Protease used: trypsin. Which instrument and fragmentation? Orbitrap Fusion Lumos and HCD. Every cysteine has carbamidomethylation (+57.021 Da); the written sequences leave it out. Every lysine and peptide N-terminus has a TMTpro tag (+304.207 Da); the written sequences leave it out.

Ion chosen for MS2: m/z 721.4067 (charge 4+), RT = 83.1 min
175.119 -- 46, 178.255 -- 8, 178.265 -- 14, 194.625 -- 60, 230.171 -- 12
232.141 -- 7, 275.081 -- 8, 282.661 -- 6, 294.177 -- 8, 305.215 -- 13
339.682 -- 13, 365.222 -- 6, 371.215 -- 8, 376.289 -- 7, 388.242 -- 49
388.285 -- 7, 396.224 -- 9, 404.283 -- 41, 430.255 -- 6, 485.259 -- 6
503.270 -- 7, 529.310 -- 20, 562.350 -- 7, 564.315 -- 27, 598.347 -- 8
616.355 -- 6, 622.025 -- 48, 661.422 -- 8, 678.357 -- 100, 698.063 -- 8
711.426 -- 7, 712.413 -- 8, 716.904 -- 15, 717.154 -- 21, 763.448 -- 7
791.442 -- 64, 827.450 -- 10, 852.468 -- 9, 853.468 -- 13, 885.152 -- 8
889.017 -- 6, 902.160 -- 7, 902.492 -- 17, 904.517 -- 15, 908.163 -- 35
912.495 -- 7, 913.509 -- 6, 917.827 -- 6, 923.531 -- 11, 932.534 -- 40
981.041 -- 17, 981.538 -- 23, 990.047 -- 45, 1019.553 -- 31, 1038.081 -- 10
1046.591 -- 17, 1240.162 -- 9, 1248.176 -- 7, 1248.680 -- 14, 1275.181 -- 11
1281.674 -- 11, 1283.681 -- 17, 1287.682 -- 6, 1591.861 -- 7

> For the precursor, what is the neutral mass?
A neutral mass of 2881.598 Da follows from (m/z − 1.00728) × 4.

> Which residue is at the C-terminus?
R, that is, arginine.

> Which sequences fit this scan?
VCNLIDSGTKEGASILLDGRR (prob. 99%)

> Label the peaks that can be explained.
mz,ion
175.119,y1
388.242,y3
194.625,y3(2+)
503.270,y4
616.355,y5
365.222,y6(2+)
529.310,y10(2+)
396.224,y11(3+)
889.017,y14(2+)
932.534,y15(2+)
622.025,y15(3+)
990.047,y16(2+)
1046.591,y17(2+)
698.063,y17(3+)
1240.162,y20(2+)
404.283,b1
564.315,b2
678.357,b3
791.442,b4
1019.553,b6
913.509,b11(2+)
371.215,y3-NH3
485.259,y4-H2O
598.347,y5-H2O
711.426,y6-H2O
712.413,y6-NH3
923.531,y15-H2O(2+)
981.041,y16-H2O(2+)
981.538,y16-NH3(2+)
1038.081,y17-NH3(2+)
376.289,a1
763.448,a4
716.904,precursor-H2O(4+)
717.154,precursor-NH3(4+)
275.081,int CN
562.350,int KE
305.215,tag ion

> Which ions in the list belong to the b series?
b1, b2, b3, b4, b6 and b11.

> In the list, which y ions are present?
y1, y3, y4, y5, y6, y10, y11, y14, y15, y16, y17 and y20.

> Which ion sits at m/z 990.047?
m/z 990.047 is y16(2+): the last 16 residues (DSGTKEGASILLDGRR), charge 2+.

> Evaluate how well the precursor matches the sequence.
From the calculated m/z, 721.4058, an error of +1.3 ppm follows.